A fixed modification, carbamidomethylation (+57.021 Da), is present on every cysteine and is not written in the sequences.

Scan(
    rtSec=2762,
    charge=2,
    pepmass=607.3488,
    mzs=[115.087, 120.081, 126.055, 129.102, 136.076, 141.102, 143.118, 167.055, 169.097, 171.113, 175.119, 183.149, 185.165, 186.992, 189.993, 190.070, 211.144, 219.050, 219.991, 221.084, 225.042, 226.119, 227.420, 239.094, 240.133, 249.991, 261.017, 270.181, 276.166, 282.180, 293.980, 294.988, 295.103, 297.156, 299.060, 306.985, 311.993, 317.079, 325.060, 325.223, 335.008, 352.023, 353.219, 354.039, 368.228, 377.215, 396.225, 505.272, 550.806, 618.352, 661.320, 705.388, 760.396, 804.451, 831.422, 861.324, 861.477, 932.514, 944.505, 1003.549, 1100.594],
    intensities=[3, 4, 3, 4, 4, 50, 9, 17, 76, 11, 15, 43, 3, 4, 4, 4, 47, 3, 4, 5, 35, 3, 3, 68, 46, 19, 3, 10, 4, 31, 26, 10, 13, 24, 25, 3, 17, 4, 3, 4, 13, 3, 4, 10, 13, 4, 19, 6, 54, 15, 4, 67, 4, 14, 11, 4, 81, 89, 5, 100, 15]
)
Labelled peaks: {"1003.549": "y10", "932.514": "y9", "861.477": "y8", "169.097": "internal PA", "705.388": "y6", "550.806": "y11^2", "141.102": "internal PA-CO", "211.144": "b2", "240.133": "internal PAA", "183.149": "a2", "282.180": "b3", "297.156": "internal PAAG", "396.225": "internal PAAGV", "175.119": "y1", "1100.594": "y11", "618.352": "y5", "804.451": "y7", "505.272": "y4", "377.215": "y3", "353.219": "b4", "276.166": "y2", "325.223": "a4"}
Peptide candidates:
#1 LPAAGVSLQTTR: 99%
Calculated monoisotopic mass: 1212.6826 Da
Error: +0.3 ppm
Explained intensity: 67%
Bonds covered: 11 of 11
Residues whose order the peaks leave open: none

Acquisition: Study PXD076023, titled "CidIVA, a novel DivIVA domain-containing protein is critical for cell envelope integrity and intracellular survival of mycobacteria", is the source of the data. The sample: organism: Mycobacterium smegmatis; material: cell lysate immunoprecipitate; treatment: anti-FLAG pull-down; time: 12 h growth. Peptides were generated by digestion with trypsin. The fragmentation method was HCD, and the measurements were made on orbitrap.